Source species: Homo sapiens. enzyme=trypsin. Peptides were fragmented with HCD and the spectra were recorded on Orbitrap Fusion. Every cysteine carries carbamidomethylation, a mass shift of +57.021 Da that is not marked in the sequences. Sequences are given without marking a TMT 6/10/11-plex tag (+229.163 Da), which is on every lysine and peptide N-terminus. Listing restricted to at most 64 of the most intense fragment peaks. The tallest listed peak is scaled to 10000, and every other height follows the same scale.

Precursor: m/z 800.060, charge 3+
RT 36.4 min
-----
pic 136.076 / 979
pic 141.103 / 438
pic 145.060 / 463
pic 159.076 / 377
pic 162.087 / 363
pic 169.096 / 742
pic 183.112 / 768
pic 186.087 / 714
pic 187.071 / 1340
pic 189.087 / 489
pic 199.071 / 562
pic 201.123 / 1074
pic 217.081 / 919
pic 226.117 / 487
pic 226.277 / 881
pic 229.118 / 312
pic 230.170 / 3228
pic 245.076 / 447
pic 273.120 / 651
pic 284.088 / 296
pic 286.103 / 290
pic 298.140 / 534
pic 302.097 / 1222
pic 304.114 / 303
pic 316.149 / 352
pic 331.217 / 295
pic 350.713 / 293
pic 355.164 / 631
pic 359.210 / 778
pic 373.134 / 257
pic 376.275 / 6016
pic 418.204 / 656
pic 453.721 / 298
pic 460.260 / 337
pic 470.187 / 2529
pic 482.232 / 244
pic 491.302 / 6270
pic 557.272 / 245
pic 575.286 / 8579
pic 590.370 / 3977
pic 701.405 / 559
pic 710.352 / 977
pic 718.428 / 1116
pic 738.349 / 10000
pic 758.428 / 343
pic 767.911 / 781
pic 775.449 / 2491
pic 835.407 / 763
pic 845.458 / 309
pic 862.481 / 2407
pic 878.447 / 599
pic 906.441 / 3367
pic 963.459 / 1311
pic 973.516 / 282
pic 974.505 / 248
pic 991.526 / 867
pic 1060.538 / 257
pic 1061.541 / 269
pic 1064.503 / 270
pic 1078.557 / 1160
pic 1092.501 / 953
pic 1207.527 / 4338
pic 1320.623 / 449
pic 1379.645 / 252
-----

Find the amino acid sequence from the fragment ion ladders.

With a charge of 3+, the precursor at m/z 800.060 amounts to 2397.158 Da as a neutral molecule.

y ladder (C-terminus first), start = water + proton (19.018):
y1 376.275: +357.257 = K(+229.16)
y2 491.302: +115.027 = D
y3 590.370: +99.068 = V
y4 718.428: +128.058 = Q
y5 775.449: +57.021 = G
y6 862.481: +87.032 = S
y7 991.526: +129.045 = E
y8 1078.557: +87.031 = S
From: last y ion; to: whole peptide (MH+); difference: 1319.61 = an open gap

With a proton (1.007) as the starting point, the b ladder from the N-terminus reads:
b1 359.210: +358.203 = E with the terminal +229.16
b2 460.260: +101.050 = T
b3 575.286: +115.026 = D
b4 738.349: +163.063 = Y
b5 835.407: +97.058 = P
b6 906.441: +71.034 = A
b7 963.459: +57.018 = G
b8 1092.501: +129.042 = E
b9 1207.527: +115.026 = D
b10 1320.623: +113.096 = L/I

The matched peptide reads ETDYPAGEDLSESGQVDK and has a calculated mass of 2397.159 Da. The mass differences alone cannot distinguish L from I.

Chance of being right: 0.99
Annotation: immonium Y = 136.076 | int(PA-28) = 141.103 | int(SG) = 145.060 | int(GE-28) = 159.076 | int(PA) = 169.096 | int(LS-18) = 183.112 | int(GQ) = 186.087 | int(GE) = 187.071 | int(TD-28) = 189.087 | int(TD-18) = 199.071 | int(LS) = 201.123 | int(TD) = 217.081 | int(PAG) = 226.117 | int(DL) = 229.118 | whole tag = 230.170 | int(ED) = 245.076 | int(SGQ) = 273.120 | int(GED-18) = 284.088 | int(SES-18) = 286.103 | int(DLS-18) = 298.140 | int(GED) = 302.097 | int(SES) = 304.114 | int(DLS) = 316.149 | a1 = 331.217 | y4-18^2 = 350.713 | int(PAGE) = 355.164 | b1 = 359.210 | int(AGED) = 373.134 | y1 = 376.275 | b2 = 460.260 | int(PAGED) = 470.187 | y2 = 491.302 | b3-18 = 557.272 | b3 = 575.286 | y3 = 590.370 | y4-17 = 701.405 | a4 = 710.352 | y4 = 718.428 | b4 = 738.349 | y5-17 = 758.428 | y5 = 775.449 | b5 = 835.407 | y6-17 = 845.458 | y6 = 862.481 | a6 = 878.447 | b6 = 906.441 | b7 = 963.459 | y7-18 = 973.516 | y7-17 = 974.505 | y7 = 991.526 | y8-18 = 1060.538 | y8-18+i = 1061.541 | a8 = 1064.503 | y8 = 1078.557 | b8 = 1092.501 | b9 = 1207.527 | b10 = 1320.623